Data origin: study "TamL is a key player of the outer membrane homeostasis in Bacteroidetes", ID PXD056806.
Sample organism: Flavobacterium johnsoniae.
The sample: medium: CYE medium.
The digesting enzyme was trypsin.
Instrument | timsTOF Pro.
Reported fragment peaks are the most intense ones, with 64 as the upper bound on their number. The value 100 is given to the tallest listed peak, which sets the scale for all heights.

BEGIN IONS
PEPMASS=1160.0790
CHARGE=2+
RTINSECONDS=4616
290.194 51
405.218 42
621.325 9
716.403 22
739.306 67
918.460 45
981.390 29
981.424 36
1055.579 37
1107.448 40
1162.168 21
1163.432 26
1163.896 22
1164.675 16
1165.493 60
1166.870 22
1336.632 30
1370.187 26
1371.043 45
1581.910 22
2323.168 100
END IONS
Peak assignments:
  981.390 y9
  1165.493 y11 +AL
  621.325 b6
  1055.579 b10
  716.403 b7-H2O
Leading candidate: IISGYSILHAVALGADMC(cam)NSAR (low, 60%); or another sequence or form (low, 40%)
Precursor neutral mass: 2318.143 Da